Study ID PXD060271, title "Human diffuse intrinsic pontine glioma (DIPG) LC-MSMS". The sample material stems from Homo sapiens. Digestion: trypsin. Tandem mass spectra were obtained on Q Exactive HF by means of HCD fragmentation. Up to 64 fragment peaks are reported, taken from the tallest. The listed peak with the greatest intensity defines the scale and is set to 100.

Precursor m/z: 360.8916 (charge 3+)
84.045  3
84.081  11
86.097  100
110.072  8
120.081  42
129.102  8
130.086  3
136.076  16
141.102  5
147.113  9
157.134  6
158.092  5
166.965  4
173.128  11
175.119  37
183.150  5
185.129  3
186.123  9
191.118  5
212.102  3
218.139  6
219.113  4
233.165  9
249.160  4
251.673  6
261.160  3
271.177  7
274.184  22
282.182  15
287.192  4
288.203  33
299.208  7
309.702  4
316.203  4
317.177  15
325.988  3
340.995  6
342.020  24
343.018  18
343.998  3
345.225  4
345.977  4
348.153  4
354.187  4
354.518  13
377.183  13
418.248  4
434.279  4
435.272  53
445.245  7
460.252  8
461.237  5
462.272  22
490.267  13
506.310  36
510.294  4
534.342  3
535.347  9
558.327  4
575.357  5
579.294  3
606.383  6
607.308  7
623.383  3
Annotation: 175.119 (y(1)), 288.203 (y(2)), 435.272 (y(3)), 218.139 (y(3)^2), 506.310 (y(4)), 299.208 (b(2)), 462.272 (b(3)), 575.357 (b(4)), 158.092 (y(1)-NH3), 271.177 (y(2)-NH3), 418.248 (y(3)-NH3), 282.182 (b(2)-NH3), 141.102 (b(2)-H2O^2), 445.245 (b(3)-NH3), 558.327 (b(4)-NH3), 434.279 (a(3)), 157.134 (internal LA-CO), 185.129 (internal LA), 191.118 (internal AF-CO), 219.113 (internal AF), 233.165 (internal FL-CO), 261.160 (internal FL), 84.081 (K-NH3 immonium), 86.097 (L/I immonium), 120.081 (F immonium), 136.076 (Y immonium)
Match: [Carbamidomethyl]-LKYLAFLR
Match confidence: 0.60
Other candidates: LK[Carbamidomethyl]YLAFLR, 0.15
The peaks do not settle the modification site.